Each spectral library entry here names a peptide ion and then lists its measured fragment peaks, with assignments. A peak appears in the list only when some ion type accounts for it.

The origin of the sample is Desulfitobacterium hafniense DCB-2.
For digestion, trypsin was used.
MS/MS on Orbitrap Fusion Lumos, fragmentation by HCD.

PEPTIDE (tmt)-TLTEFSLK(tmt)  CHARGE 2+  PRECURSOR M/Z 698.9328
120.081(8) [immonium F]
230.171(100) [tag ion]
303.223(8) [a1]
331.221(33) [b1]
376.279(57) [y1]
416.312(12) [a2]
426.294(5) [b2-H2O]
444.308(26) [b2]
489.365(24) [y2]
517.361(6) [a3]
527.343(7) [b3-H2O]
545.356(27) [b3]
576.398(32) [y3]
646.404(16) [a4]
656.389(9) [b4-H2O]
674.398(56) [b4]
689.927(12) [prec-H2O++]
723.467(52) [y4]
793.473(14) [a5]
821.468(37) [b5]
834.498(7) [y5-H2O]
852.510(15) [y5]
880.506(10) [a6]
890.491(10) [b6-H2O]
908.501(46) [b6]
953.558(44) [y6]
993.588(9) [a7]
1003.568(8) [b7-H2O]
1021.585(13) [b7]
1066.643(27) [y7]
Reliability: very strong, 99%

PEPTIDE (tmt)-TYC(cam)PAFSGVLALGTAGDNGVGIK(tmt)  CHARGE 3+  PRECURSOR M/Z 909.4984
120.081(43) [immonium F]
136.077(15) [immonium Y]
230.171(52) [tag ion]
376.279(95) [y1]
489.364(14) [y2]
494.284(21) [b2]
546.385(100) [y3]
645.455(14) [y4]
654.316(71) [b3]
702.474(22) [y5]
794.407(15) [a5]
816.519(30) [y6]
822.407(95) [b5]
969.475(32) [b6]
988.569(37) [y8]
1056.508(18) [b7]
1059.609(23) [y9]
1113.528(99) [b8]
1199.667(13) [y11-H2O]
1212.598(60) [b9]
1217.677(35) [y11]
1325.679(16) [b10]
Reliability: very strong, 99%